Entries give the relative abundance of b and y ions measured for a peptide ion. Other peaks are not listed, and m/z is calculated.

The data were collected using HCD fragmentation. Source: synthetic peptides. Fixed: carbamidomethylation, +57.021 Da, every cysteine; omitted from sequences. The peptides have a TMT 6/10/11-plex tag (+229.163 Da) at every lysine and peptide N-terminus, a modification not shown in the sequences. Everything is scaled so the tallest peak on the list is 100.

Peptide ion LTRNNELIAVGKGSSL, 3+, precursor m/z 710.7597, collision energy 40
  132.102|4 [y1]
  219.134|7 [y2]
  300.705|7 [b3++]
  343.254|12 [b1]
  357.727|5 [b4++]
  414.748|10 [b5++]
  438.771|2 [y7++]
  444.302|10 [b2]
  479.269|100 [b6++]
  535.811|64 [b7++]
  592.353|44 [b8++]
  600.403|3 [b3]
  627.872|37 [b9++]
  677.406|7 [b10++]
  705.917|5 [b11++]
  714.446|4 [b4]
  720.445|10 [y5]
  777.467|47 [y6]
  828.489|3 [b5]
  876.535|24 [y7]
  947.572|31 [y8]
  957.531|19 [b6]
  1060.656|11 [y9]
  1070.616|14 [b7]
  1173.740|3 [y10]
  1183.700|7 [b8]
  1254.737|9 [b9]
  1353.805|3 [b10]
  1410.827|3 [b11]

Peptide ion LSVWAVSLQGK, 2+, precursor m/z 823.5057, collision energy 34
  343.254|76 [b1]
  376.276|25 [y1]
  430.286|81 [b2]
  433.297|75 [y2]
  529.355|97 [b3]
  561.356|53 [y3]
  674.440|30 [y4]
  715.434|60 [b4]
  761.472|100 [y5]
  786.471|83 [b5]
  860.540|52 [y6]
  885.540|57 [b6]
  931.577|57 [y7]
  972.572|21 [b7]
  1085.656|8 [b8]
  1117.657|60 [y8]
  1213.714|14 [b9]
  1216.725|11 [y9]
  1270.736|4 [b10]
  1303.757|32 [y10]

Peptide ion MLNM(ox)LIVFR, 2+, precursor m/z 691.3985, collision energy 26
  175.119|100 [y1]
  322.187|9 [y2]
  361.211|36 [b1]
  421.256|18 [y3]
  474.295|27 [b2]
  735.373|9 [b4]
  848.457|27 [b5]
  908.502|18 [y7]
  961.541|36 [b6]
  1021.586|27 [y8]
  1060.610|45 [b7]
  1207.678|36 [b8]

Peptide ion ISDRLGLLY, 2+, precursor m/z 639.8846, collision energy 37
  182.081|21 [y1]
  295.165|29 [y2]
  343.254|29 [b1]
  351.211|36 [b4++]
  430.286|7 [b2]
  436.264|21 [b6++]
  492.806|36 [b7++]
  545.313|64 [b3]
  549.348|50 [b8++]
  734.456|100 [y6]
  849.483|7 [y7]
  936.515|79 [y8]
  984.604|14 [b7]

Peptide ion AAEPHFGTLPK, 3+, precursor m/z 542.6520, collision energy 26
  237.168|2 [y2++]
  301.207|1 [b1]
  368.203|63 [b5++]
  372.244|3 [b2]
  376.276|5 [y1]
  441.737|20 [b6++]
  446.279|2 [y6++]
  470.248|15 [b7++]
  473.328|100 [y2]
  501.287|57 [b3]
  514.808|3 [y7++]
  520.772|24 [b8++]
  563.335|39 [y8++]
  577.314|22 [b9++]
  586.413|12 [y3]
  598.340|14 [b4]
  687.460|8 [y4]
  735.399|16 [b5]
  744.482|31 [y5]
  891.550|22 [y6]

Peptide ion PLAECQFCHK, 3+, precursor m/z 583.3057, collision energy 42
  257.171|28 [y2++]
  327.223|2 [b1]
  337.186|8 [y3++]
  376.276|100 [y1]
  440.307|43 [b2]
  511.344|58 [b3]
  513.335|57 [y2]
  554.765|3 [y6++]
  640.387|72 [b4]
  673.365|27 [y3]
  800.417|20 [b5]
  820.434|11 [y4]
  928.476|17 [b6]
  1075.544|3 [b7]

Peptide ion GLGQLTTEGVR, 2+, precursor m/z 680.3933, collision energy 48
  175.119|100 [y1]
  274.187|8 [y2]
  287.192|64 [b1]
  331.209|58 [y3]
  400.276|24 [b2]
  457.297|29 [b3]
  460.251|7 [y4]
  561.299|5 [y5]
  585.356|63 [b4]
  662.347|4 [y6]
  698.440|14 [b5]
  775.431|3 [y7]
  799.488|5 [b6]
  900.535|2 [b7]
  960.511|4 [y9]
  1029.578|2 [b8]
  1073.595|1 [y10]
  1086.599|2 [b9]
  1185.668|2 [b10]